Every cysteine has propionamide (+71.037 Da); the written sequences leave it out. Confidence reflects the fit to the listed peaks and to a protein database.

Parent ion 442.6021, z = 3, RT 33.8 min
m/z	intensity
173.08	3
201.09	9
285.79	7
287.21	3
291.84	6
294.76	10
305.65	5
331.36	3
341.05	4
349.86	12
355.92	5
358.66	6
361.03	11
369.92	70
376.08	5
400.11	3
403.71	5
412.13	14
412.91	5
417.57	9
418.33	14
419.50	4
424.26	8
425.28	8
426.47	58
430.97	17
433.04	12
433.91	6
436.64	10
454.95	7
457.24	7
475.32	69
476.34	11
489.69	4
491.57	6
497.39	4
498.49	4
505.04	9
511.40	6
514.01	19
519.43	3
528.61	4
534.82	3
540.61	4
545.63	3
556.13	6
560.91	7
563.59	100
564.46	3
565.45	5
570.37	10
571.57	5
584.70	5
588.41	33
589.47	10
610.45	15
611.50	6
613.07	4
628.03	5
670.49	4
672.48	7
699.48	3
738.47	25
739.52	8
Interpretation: TGKPLIQIGSVGR
Confidence in the match: 99%
Other contenders: -
Mods: none
Error: +1.3 ppm
Matched intensity: 50%
Cleavages seen: 8 of 12
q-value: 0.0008
Measured neutral mass: 1324.784 Da
Residues whose order the peaks leave open: G2-K3, P4-L5, V11-R13
Fragment ions: y3 at 331.36, y4 at 418.33, y5 at 475.32, y6 at 588.41, y6++ at 294.76, y12++ at 613.07, b3 at 287.21, b5 at 497.39, b6 at 610.45, b7 at 738.47, b7++ at 369.92, b8++ at 426.47, y6-H2O at 570.37, y7-H2O++ at 349.86, precursor-H2O+++ at 436.64, y4 isotope at 419.50, y5 isotope at 476.34, y6 isotope at 589.47, b6 isotope at 611.50, b7 isotope at 739.52

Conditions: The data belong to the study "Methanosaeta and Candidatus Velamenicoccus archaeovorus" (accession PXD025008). Sample details: run type: fraction series; organism: Methanosaeta and Candidatus Velamenicoccus archaeovorus (enrichment culture); material: cells; medium: methanogenic medium with limonene as carbon source; fraction: gel slice 10. The proteins were cleaved with trypsin. Recorded with CID fragmentation (instrument: LTQ Orbitrap Velos). Fragment masses are of low resolution, good to about 0.5 m/z.